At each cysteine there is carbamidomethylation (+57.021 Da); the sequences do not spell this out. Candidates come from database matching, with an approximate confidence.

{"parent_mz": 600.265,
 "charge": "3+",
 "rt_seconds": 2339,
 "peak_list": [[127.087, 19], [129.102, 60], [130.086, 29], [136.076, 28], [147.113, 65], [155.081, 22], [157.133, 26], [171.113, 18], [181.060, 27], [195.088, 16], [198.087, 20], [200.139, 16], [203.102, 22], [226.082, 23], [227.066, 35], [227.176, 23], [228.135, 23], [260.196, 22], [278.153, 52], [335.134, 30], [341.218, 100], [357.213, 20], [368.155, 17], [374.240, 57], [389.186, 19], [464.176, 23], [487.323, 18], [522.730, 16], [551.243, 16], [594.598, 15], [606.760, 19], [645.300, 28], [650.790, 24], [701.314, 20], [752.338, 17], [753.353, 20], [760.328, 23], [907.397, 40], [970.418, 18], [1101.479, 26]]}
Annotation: 147.113 (y1), 278.153 (y2), 645.300 (y5), 760.328 (y6), 907.397 (y7), 522.730 (y8²⁺), 1101.479 (y9), 551.243 (y9²⁺), 650.790 (y11²⁺), 701.314 (y12²⁺), 129.102 (y1-H2O), 130.086 (y1-NH3), 389.186 (y3-H2O), 606.760 (y10-NH3²⁺), 226.082 (b2-H2O), 227.066 (b2-NH3), 127.087 (GP-CO internal), 155.081 (GP internal), 195.088 (GH internal), 368.155 (THE internal)
ID: QDGPTAQGHFDTHEMK
How sure: 99%
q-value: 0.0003
Precursor neutral mass: 1797.773 Da
Residues whose order the peaks leave open: Q1-P4, A6-Q7, T12-E14

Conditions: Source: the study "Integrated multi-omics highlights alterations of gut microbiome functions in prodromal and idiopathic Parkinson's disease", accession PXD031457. Recorded for this sample: organism: human gut metagenome; material: feces. Enzymatic digestion was performed using trypsin. The instrument in this experiment was Q Exactive HF.